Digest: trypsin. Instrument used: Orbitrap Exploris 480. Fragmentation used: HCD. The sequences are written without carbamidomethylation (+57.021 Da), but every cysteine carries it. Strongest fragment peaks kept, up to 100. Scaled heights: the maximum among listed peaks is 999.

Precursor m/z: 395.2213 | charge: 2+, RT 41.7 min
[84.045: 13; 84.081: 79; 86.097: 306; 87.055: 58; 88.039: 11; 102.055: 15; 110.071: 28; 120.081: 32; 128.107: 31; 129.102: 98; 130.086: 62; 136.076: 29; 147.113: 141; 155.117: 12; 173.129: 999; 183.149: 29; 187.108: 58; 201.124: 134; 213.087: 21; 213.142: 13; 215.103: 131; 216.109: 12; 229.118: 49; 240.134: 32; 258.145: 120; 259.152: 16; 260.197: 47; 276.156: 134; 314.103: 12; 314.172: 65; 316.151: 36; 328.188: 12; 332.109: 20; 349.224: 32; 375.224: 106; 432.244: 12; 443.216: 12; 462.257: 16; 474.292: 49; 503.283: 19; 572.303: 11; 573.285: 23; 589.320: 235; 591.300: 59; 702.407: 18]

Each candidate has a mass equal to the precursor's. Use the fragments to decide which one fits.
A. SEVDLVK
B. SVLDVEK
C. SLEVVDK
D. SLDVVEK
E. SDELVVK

Final answer: D, SLDVVEK.

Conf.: 99%
Peak labels: imm. E-H2O (84.05); imm. K-NH3 (84.08); imm. L/I (86.10); imm. D (88.04); imm. E (102.06); y1-H2O (129.10); y1-NH3 (130.09); y1 (147.11); a2 (173.13); int. DV-CO (187.11); b2 (201.12); int. DV (215.10); int. LD (229.12); y2-H2O (258.15); y2 (276.16); int. DVV (314.17); b3 (316.15); int. LDV (328.19); y3 (375.22); int. DVVE (443.22); y4 (474.29); y5 (589.32); y6 (702.41)